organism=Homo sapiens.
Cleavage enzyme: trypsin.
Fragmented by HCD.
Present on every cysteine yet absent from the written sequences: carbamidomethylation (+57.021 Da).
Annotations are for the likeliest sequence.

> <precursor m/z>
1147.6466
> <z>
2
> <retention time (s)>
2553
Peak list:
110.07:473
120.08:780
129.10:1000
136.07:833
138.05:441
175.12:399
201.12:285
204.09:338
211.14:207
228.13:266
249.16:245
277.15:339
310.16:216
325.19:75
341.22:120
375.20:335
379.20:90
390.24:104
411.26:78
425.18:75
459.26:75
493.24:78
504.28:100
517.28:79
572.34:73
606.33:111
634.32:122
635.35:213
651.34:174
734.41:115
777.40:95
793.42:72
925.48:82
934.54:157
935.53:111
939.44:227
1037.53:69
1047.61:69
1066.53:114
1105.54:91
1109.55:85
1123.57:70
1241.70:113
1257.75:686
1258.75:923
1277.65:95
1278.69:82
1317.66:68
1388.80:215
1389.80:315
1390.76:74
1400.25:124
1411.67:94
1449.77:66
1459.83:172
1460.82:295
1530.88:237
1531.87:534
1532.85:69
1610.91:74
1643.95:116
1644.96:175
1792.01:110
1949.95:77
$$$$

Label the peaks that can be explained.
129.10 y1-H2O; 1258.75 y11 M+1; 136.07 Imm-Y; 120.08 Imm-F; 1257.75 y11; 277.15 b2; 375.20 int LNF; 1389.80 y12 M+1; 1460.82 y13 M+1; 249.16 a2; 1530.88 y14; 1388.80 y12; 635.35 y5; 1644.96 y15 M+1; 651.34 b5; 1459.83 y13; 934.54 y8; 634.32 b5-NH3; 341.22 int LLN; 1643.95 y15; 734.41 y6; 390.24 b3; 504.28 b4; 411.26 int PLIS; 572.34 y10-NH3^2; 1037.53 b9; 1047.61 y9

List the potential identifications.
* YLLNFIAAMPLISLVNNFLK: 99%

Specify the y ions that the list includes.
y5, y6, y8, y9, y11, y12, y13, y14 and y15.

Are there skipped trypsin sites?
There are none.

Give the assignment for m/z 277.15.
At m/z 277.15 the ion is b2, which denotes the first 2 residues (YL), charge 1+.